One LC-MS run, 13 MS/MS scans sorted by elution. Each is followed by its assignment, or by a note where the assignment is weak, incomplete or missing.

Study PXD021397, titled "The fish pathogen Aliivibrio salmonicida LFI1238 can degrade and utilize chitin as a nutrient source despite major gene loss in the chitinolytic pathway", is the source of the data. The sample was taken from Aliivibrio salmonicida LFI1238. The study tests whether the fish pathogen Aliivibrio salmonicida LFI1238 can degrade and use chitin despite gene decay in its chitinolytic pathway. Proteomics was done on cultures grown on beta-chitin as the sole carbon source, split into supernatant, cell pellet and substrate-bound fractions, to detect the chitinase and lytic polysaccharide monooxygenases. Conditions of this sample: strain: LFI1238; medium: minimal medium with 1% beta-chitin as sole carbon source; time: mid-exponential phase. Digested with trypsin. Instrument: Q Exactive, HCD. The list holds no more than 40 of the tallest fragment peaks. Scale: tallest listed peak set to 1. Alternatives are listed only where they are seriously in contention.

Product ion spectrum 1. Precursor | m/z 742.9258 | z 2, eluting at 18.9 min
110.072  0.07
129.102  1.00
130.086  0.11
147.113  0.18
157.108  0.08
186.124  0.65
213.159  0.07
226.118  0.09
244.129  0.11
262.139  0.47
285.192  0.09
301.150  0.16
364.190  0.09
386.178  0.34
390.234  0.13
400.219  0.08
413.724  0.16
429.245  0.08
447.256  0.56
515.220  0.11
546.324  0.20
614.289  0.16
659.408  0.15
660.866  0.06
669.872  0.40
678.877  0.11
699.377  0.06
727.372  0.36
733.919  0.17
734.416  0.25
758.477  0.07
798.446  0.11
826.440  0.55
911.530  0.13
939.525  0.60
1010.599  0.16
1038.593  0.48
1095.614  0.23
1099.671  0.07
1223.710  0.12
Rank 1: RNDEVIVLVGKDK
Confidence: firm, 99%
Other candidates: -
Modifications: none
Error: +0.8 ppm
Precursor neutral mass: 1483.837 Da
Residues the ladder does not order: R1-D3
Fragment ions:
129.102: y1-H2O
130.086: y1-NH3
147.113: y1
186.124: internal-GK
213.159: internal-VI
244.129: y2-H2O
262.139: y2
285.192: internal-VGK
301.150: internal-GKD
364.190: b6++
386.178: b3
390.234: y3
400.219: internal-VGKD
413.724: b7++
429.245: y4-H2O
447.256: y4
515.220: b4
546.324: y5
614.289: b5
659.408: y6
660.866: b12-H2O++
669.872: b12++
699.377: a6
727.372: b6
733.919: parent-H2O++
734.416: parent-NH3++
758.477: y7
798.446: a7
826.440: b7
911.530: a8
939.525: b8
1010.599: a9
1038.593: b9
1095.614: b10
1099.671: y10
1223.710: b11

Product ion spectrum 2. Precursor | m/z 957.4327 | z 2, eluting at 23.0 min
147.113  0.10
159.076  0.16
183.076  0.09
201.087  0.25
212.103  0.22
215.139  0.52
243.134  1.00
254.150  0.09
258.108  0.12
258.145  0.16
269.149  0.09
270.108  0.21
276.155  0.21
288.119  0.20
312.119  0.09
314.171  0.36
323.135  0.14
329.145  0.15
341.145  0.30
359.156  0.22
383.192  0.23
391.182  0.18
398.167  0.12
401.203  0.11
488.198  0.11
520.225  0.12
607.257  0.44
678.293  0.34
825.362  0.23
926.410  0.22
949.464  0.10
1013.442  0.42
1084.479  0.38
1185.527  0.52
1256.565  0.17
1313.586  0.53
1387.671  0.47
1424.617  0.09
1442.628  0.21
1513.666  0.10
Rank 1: IEASAEGATASTFASEDEK
Confidence: firm, 99%
Other candidates: -
Modifications: none
Error: -1.5 ppm
Precursor neutral mass: 1912.851 Da
Residues the ladder does not order: I1-E2
Fragment ions:
147.113: y1
159.076: internal-AS
183.076: internal-EA-H2O
201.087: internal-EA
215.139: a2
243.134: b2
258.108: internal-AEG
258.145: y2-H2O
270.108: internal-EAS-H2O
276.155: y2
288.119: internal-EAS
314.171: b3
329.145: internal-AEGA
359.156: internal-EASA
383.192: b4-H2O
391.182: y3
401.203: b4
520.225: y4
607.257: y5
678.293: y6
825.362: y7
926.410: y8
1013.442: y9
1084.479: y10
1185.527: y11
1256.565: y12
1313.586: y13
1424.617: y14-H2O
1442.628: y14
1513.666: y15

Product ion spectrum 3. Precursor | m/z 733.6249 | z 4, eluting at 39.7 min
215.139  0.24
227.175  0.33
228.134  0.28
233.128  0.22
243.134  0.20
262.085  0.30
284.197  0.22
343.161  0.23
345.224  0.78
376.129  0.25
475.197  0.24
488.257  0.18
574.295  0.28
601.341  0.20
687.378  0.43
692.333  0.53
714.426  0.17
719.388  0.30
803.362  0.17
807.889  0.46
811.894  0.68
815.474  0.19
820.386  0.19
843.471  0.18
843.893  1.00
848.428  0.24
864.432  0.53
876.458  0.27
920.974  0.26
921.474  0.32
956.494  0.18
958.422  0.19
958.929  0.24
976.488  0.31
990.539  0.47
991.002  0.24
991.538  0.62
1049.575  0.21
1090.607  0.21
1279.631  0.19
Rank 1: RAVIESENSVERDELLASLQEGMEVK
Confidence: tentative, 60%
Other candidates: another sequence or form [tentative, 40%]
Precursor neutral mass: 2930.470 Da
Fragment ions:
284.197: internal-AVI
488.257: y4-H2O
692.333: y6
803.362: y7-NH3
807.889: b14++
820.386: y7
864.432: b15++
920.974: b16++
921.474: b16++ isotope
956.494: b17++
991.002: b18-H2O++
Probable second peptide in the scan: M(ox)NNVFEIINQAR (2+), giving b2 262.085, b3 376.129, b4 475.197, y5 601.341, y6 714.426, y7 843.471, y8 990.539

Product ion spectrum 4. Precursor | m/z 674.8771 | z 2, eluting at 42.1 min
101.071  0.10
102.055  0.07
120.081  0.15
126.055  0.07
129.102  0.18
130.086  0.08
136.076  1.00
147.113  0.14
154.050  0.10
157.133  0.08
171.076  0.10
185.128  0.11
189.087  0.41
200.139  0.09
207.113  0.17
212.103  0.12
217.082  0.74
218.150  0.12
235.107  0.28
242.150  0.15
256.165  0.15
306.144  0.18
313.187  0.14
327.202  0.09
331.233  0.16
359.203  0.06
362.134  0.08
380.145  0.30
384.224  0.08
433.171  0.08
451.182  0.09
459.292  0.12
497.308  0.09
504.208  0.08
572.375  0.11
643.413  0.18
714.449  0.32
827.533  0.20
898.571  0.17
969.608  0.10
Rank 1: SEYAALAALQLAK
Confidence: firm, 99%
Other candidates: -
Modifications: none
Error: -0.1 ppm
Precursor neutral mass: 1347.740 Da
Residues the ladder does not order: S1-E2
Fragment ions:
101.071: imm. Q
102.055: imm. E
129.102: y1-H2O
130.086: y1-NH3
136.076: imm. Y
147.113: y1
157.133: internal-AL-CO
185.128: internal-AL
189.087: a2
200.139: y2-H2O
207.113: internal-YA-CO
217.082: b2
218.150: y2
235.107: internal-YA
242.150: internal-LQ
256.165: internal-AAL
306.144: internal-YAA
313.187: internal-ALQ
327.202: internal-AALA
331.233: y3
362.134: b3-H2O
380.145: b3
384.224: internal-AALQ
433.171: b4-H2O
451.182: b4
459.292: y4
504.208: b5-H2O
572.375: y5
643.413: y6
714.449: y7
827.533: y8
898.571: y9
969.608: y10

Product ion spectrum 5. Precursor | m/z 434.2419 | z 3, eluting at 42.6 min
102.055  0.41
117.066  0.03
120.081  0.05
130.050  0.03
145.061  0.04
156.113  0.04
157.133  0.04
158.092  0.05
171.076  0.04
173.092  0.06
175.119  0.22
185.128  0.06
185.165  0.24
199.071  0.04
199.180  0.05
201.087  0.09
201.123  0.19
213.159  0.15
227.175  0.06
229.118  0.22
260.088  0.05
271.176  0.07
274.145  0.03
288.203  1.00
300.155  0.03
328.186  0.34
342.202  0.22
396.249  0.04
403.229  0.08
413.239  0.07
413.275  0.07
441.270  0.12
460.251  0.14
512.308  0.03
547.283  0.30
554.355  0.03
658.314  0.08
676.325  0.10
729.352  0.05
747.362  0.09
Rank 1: VLDLLAESGDLR
Confidence: firm, 99%
Other candidates: -
Modifications: none
Error: +0.3 ppm
Precursor neutral mass: 1299.704 Da
Residues the ladder does not order: V1-L2
Fragment ions:
102.055: imm. E
117.066: internal-SG-CO
145.061: internal-SG
157.133: internal-LA-CO
158.092: y1-NH3
173.092: internal-AE-CO
175.119: y1
185.128: internal-LA
185.165: a2
199.180: internal-LL-CO
201.087: internal-AE
201.123: internal-LD-CO
213.159: b2
227.175: internal-LL
229.118: internal-LD
260.088: internal-SGD
271.176: y2-NH3
274.145: y5++
288.203: y2
328.186: b3
342.202: internal-LDL
403.229: y3
413.239: internal-DLLA
413.275: a4
441.270: b4
460.251: y4
547.283: y5
554.355: b5
658.314: y6-H2O
676.325: y6
729.352: y7-H2O
747.362: y7

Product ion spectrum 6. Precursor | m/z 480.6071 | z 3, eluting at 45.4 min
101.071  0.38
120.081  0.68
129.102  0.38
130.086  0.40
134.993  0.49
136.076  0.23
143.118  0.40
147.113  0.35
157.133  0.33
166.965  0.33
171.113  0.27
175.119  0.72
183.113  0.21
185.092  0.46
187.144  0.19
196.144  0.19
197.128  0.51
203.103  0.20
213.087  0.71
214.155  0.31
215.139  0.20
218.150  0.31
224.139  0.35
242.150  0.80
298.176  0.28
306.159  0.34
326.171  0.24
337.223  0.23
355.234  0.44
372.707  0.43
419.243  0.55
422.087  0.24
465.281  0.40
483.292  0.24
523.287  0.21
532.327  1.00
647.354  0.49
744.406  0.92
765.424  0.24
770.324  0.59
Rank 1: QLIQVNPDILMR
Confidence: firm, 99%
Other candidates: -
Modifications: none
Error: +2.0 ppm
Precursor neutral mass: 1438.799 Da
Residues the ladder does not order: Q1-L2, V5-N6
Fragment ions:
101.071: a1
175.119: y1
185.092: internal-PD-CO
213.087: internal-PD
214.155: a2
224.139: b2-H2O
242.150: b2
306.159: y2
326.171: internal-PDI
337.223: b3-H2O
355.234: b3
372.707: y6++
419.243: y3
465.281: b4-H2O
483.292: b4
532.327: y4
647.354: y5
744.406: y6

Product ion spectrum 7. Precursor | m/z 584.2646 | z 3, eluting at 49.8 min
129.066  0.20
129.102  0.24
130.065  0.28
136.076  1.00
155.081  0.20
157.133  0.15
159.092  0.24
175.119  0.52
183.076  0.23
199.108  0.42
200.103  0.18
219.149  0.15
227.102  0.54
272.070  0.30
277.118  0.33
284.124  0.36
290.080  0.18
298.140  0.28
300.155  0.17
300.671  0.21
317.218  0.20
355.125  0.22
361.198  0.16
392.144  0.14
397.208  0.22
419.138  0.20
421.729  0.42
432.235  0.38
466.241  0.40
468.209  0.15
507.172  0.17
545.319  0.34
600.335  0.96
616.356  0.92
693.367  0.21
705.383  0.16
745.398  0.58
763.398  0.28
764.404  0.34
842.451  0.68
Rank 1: EC(cam)FEDDLPEAIAWR
Confidence: firm, 99%
Other candidates: -
Modifications: carbamidomethylation on C2
Error: +2.9 ppm
Precursor neutral mass: 1749.772 Da
Residues the ladder does not order: E1-C2, F3-L7
Fragment ions:
159.092: imm. W
175.119: y1
272.070: b2-H2O
290.080: b2
298.140: internal-PEA
361.198: y2
392.144: internal-FED
419.138: b3-H2O
421.729: y7++
432.235: y3
507.172: internal-FEDD
545.319: y4
616.356: y5
745.398: y6
842.451: y7

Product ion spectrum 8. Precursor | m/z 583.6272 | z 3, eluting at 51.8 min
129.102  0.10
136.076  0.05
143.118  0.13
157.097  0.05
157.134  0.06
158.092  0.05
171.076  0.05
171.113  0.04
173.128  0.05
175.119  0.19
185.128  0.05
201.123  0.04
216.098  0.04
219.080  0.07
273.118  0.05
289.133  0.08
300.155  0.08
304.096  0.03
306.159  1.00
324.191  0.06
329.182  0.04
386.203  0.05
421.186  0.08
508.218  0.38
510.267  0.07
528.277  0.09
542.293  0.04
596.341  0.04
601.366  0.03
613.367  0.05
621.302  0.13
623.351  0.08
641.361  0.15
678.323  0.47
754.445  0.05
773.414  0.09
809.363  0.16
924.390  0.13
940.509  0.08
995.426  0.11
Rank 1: VGVGSQILADMGISDMR
Confidence: firm, 99%
Other candidates: -
Modifications: none
Error: +0.0 ppm
Precursor neutral mass: 1747.860 Da
Residues the ladder does not order: V1-G2, V3-Q6
Fragment ions:
129.102: a2
143.118: internal-GI-CO
157.097: b2
157.134: internal-LA-CO
158.092: y1-NH3
171.113: internal-GI
173.128: internal-IS-CO
175.119: y1
185.128: internal-LA
201.123: internal-IS
216.098: internal-SQ
273.118: internal-GSQ
289.133: y2-NH3
300.155: internal-LAD
304.096: internal-DMG
306.159: y2
329.182: internal-SQI
386.203: internal-GSQI
421.186: y3
508.218: y4
510.267: b6-H2O
528.277: b6
613.367: a7
621.302: y5
623.351: b7-H2O
641.361: b7
678.323: y6
754.445: b8
809.363: y7
924.390: y8
940.509: b10
995.426: y9

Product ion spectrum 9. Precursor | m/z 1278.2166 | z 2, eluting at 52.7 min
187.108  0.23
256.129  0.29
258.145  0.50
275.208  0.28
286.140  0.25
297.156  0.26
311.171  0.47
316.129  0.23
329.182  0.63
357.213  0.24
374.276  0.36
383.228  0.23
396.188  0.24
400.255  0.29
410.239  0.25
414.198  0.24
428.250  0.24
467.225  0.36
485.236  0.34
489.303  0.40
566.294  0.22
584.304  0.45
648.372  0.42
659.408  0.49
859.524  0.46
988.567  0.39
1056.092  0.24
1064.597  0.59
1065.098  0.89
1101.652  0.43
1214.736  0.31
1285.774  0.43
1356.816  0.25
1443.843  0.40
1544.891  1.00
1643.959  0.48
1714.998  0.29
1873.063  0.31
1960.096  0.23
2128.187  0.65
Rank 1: VSLGAPASGTAVTSAALLESLGIDVKK
Confidence: firm, 99%
Other candidates: -
Modifications: none
Error: -1.2 ppm
Precursor neutral mass: 2554.419 Da
Residues the ladder does not order: V1-S2, L3-G4, P6-A7, G9-T10, S20-L21, G22-I23
Fragment ions:
187.108: b2
256.129: internal-PAS
258.145: internal-SLG
275.208: y2
286.140: internal-GID
297.156: internal-GAPA
329.182: internal-SLGA
357.213: b4
374.276: y3
400.255: a5
410.239: b5-H2O
414.198: internal-PASGT
428.250: b5
485.236: internal-PASGTA
489.303: y4
659.408: y6
859.524: y8
988.567: y9
1056.092: y22-NH3++
1064.597: y22++
1065.098: y22++ isotope
1101.652: y10
1214.736: y11
1285.774: y12
1356.816: y13
1443.843: y14
1544.891: y15
1643.959: y16
1714.998: y17
1873.063: y19
1960.096: y20
2128.187: y22

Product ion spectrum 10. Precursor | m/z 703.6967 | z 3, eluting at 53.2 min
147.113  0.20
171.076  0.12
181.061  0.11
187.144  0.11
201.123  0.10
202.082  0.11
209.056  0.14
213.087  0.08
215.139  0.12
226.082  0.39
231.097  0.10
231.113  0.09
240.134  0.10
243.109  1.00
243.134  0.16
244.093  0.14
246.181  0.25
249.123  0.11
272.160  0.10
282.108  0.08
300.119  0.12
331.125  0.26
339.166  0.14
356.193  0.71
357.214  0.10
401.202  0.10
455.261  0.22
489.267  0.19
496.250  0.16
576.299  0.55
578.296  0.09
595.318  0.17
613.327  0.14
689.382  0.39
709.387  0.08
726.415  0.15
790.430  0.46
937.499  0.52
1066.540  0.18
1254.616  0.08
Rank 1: NQLVSALESTEFTLSNEVK
Confidence: firm, 99%
Other candidates: -
Modifications: none
Error: +2.2 ppm
Precursor neutral mass: 2108.068 Da
Residues the ladder does not order: N1-Q2, S5-A6, S9-T10, N16-E17
Fragment ions:
147.113: y1
187.144: internal-TL-CO
201.123: internal-LS
202.082: internal-SN
213.087: internal-TE-H2O
215.139: internal-TL
226.082: b2-NH3
231.097: internal-TE
231.113: internal-FT-H2O
243.109: b2
243.134: internal-LE
244.093: internal-NE
246.181: y2
249.123: internal-FT
272.160: internal-SAL
331.125: internal-SNE
339.166: b3-NH3
356.193: b3
357.214: y3-H2O
401.202: internal-SALE
455.261: b4
489.267: y4
576.299: y5
595.318: b6-H2O
613.327: b6
689.382: y6
709.387: b7-NH3
726.415: b7
790.430: y7
937.499: y8
1066.540: y9
1254.616: y11

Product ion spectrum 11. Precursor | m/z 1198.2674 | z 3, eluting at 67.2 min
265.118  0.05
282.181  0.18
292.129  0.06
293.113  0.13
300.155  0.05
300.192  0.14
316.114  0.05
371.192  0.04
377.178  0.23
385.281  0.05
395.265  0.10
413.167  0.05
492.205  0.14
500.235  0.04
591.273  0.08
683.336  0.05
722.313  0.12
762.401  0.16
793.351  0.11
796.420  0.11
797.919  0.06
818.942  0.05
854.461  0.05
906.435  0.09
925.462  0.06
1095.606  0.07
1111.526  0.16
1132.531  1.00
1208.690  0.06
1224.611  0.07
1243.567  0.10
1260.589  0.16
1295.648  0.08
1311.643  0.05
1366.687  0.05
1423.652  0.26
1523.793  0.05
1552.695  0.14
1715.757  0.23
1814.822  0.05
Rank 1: IVSLPDAEKAAIEADLAAVYEYQPELAMVDSDR
Confidence: firm, 99%
Other candidates: -
Modifications: none
Error: +4.2 ppm
Precursor neutral mass: 3591.780 Da
Residues the ladder does not order: I1-S3, L4-A11, E13-D15, P24-E25, S31-R33
Fragment ions:
265.118: internal-YE-CO
282.181: b3-H2O
292.129: internal-YQ
293.113: internal-YE
300.155: internal-ADL
300.192: b3
316.114: internal-DAE
371.192: internal-ADLA
377.178: y3
395.265: b4-H2O
413.167: internal-PDAE
492.205: y4
591.273: y5
722.313: y6
762.401: b15++
793.351: y7
818.942: b16++
854.461: b17++
906.435: y8
1095.606: b11
1132.531: y10
1208.690: b12
1243.567: y11-NH3
1260.589: y11
1423.652: y12
1523.793: b15
1552.695: y13
1715.757: y14
1814.822: y15

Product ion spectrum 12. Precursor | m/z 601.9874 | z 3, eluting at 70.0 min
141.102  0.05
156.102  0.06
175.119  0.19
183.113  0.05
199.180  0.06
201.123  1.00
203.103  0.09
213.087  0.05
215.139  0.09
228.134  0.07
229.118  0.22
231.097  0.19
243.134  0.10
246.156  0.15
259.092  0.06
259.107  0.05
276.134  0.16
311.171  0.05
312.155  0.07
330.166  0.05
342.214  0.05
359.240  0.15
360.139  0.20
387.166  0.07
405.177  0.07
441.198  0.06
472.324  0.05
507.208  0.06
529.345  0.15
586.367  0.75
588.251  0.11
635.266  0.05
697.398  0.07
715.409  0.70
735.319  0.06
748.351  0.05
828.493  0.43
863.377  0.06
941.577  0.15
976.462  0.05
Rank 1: DITEEFQILEGGLLAR
Confidence: firm, 99%
Other candidates: -
Modifications: none
Error: -0.6 ppm
Precursor neutral mass: 1802.940 Da
Residues the ladder does not order: D1-I2
Fragment ions:
175.119: y1
201.123: a2
203.103: internal-TE-CO
213.087: internal-TE-H2O
215.139: internal-IT
228.134: internal-GGL
229.118: b2
231.097: internal-TE
243.134: internal-LE
246.156: y2
259.092: internal-EE
276.134: internal-FQ
312.155: b3-H2O
330.166: b3
342.214: y3-NH3
359.240: y3
360.139: internal-TEE
387.166: internal-EFQ-H2O
405.177: internal-EFQ
441.198: b4-H2O
472.324: y4
507.208: internal-TEEF
529.345: y5
586.367: y6
588.251: b5
697.398: y7-H2O
715.409: y7
735.319: b6
828.493: y8
863.377: b7
941.577: y9
976.462: b8

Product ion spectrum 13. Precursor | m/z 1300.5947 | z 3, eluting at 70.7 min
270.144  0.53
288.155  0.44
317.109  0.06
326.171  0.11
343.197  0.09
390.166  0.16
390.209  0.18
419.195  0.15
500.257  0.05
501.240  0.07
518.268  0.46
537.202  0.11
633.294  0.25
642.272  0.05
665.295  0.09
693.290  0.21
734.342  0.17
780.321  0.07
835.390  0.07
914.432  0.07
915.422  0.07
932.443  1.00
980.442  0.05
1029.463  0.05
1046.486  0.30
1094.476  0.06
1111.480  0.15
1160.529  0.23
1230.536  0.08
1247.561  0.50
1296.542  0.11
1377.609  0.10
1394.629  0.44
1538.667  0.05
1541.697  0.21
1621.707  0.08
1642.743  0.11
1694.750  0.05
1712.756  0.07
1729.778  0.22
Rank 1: SSLMPYEM(ox)GVSSINSDLETLSTFFSNNPTTDQTNR
Confidence: good, 90%
Other candidates: -
Modifications: oxidation on M8
Error: +2.8 ppm
Precursor neutral mass: 3898.762 Da
Residues the ladder does not order: S1-L3, P5-V10, S11-L20, T33-R35
Fragment ions:
270.144: b3-H2O
288.155: b3
317.109: internal-NSD
390.166: internal-PYE
390.209: y3
419.195: b4
500.257: y4-H2O
501.240: y4-NH3
518.268: y4
537.202: internal-PYEM(ox)
633.294: y5
693.290: internal-PYEM(ox)GV
734.342: y6
835.390: y7
914.432: y8-H2O
915.422: y8-NH3
932.443: y8
1029.463: y9-NH3
1046.486: y9
1111.480: b10
1160.529: y10
1230.536: y11-NH3
1247.561: y11
1377.609: y12-NH3
1394.629: y12
1541.697: y13
1642.743: y14
1712.756: y15-NH3
1729.778: y15